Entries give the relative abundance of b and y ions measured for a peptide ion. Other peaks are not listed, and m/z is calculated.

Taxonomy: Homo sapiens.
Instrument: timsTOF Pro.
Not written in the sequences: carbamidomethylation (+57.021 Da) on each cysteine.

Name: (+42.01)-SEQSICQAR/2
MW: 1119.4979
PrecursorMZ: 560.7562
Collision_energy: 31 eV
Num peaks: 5
474.1831 59 b4
534.2453 67 y4
647.3293 14 y5
734.3614 100 y6
862.4200 24 y7

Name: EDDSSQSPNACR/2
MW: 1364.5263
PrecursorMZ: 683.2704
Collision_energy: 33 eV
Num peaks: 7
617.2824 100 y5
704.3145 64 y6
832.3730 57 y7
919.4050 57 y8
960.3541 50 b9
1006.4371 37 y9
1121.4640 27 y10

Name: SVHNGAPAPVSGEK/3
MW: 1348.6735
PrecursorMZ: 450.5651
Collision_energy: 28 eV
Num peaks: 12
324.1666 68 b3
332.1641 100 b7++
420.2089 34 y4
438.2096 35 b4
495.2310 21 b5
519.2773 23 y5
566.2681 65 b6
616.3301 73 y6
687.3672 44 y7
734.3580 30 b8
784.4199 35 y8
831.4108 34 b9

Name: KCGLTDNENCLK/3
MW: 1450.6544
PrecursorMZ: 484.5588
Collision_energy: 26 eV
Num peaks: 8
389.1816 49 y6++
420.2275 43 y3
459.2384 86 b4
534.2704 66 y4
560.2861 43 b5
663.3130 100 y5
675.3130 43 b6
777.3560 43 y6

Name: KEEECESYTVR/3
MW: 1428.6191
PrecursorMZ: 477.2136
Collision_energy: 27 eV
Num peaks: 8
375.2350 77 y3
516.2300 62 b4
538.2984 49 y4
625.3304 100 y5
676.2607 40 b5
754.3730 64 y6
805.3033 17 b6
892.3353 37 b7

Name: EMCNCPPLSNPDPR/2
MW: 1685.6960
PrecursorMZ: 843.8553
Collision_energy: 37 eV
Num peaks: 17
272.1717 87 y2
421.1210 60 b3
484.2514 67 y4
535.1639 39 b4
598.2944 59 y5
685.3264 49 y6
695.1946 55 b5
792.2473 26 b6
798.4105 55 y7
895.4632 93 y8
992.5160 75 y9
1002.3842 49 b8
1089.4163 56 b9
1152.5466 100 y10
1203.4591 79 b10
1266.5896 37 y11
1426.6202 16 y12

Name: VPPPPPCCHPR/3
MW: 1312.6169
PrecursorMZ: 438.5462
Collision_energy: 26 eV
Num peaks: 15
272.1717 30 y2
285.1343 20 y4++
365.1496 32 y5++
391.2340 15 b4
409.2306 23 y3
413.6760 100 y6++
462.2024 50 y7++
510.7288 40 y8++
559.2551 34 y9++
569.2613 15 y4
570.2599 6 b10++
729.2919 25 y5
826.3447 29 y6
923.3975 38 y7
1020.4502 24 y8

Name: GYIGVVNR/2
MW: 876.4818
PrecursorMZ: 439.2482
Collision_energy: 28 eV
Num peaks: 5
289.1619 10 y2
388.2303 21 y3
487.2987 35 y4
544.3202 100 y5
657.4042 78 y6